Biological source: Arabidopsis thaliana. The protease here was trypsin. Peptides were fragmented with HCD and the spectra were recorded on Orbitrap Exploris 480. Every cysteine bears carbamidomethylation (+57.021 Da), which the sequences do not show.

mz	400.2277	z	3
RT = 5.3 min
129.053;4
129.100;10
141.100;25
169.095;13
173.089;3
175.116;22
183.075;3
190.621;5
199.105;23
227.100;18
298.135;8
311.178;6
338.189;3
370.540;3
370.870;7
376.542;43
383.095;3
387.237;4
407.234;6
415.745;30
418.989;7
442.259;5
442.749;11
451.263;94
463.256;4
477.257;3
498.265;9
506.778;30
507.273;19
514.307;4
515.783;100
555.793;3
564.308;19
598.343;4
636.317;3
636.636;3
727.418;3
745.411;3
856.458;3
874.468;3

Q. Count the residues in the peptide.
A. Peptide length = 12 residues.

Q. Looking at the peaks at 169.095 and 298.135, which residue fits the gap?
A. A gap of 129.040 fits glutamate (E), residue mass 129.043.

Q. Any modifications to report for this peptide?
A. None to report.

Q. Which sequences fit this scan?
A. APEAGGGKLSRR (0.99)

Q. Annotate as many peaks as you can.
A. a2 (141.100), b2 (169.095), y1 (175.116), PE-CO internal (199.105), PE internal (227.100), b3 (298.135), y11^3 (376.542), y7^2 (387.237), y8-NH3^2 (407.234), y8^2 (415.745), y9-H2O^2 (442.259), y9-NH3^2 (442.749), y9^2 (451.263), y10-H2O^2 (506.778), y10-NH3^2 (507.273), y4-NH3 (514.307), y10^2 (515.783), y11-NH3^2 (555.793), y11^2 (564.308)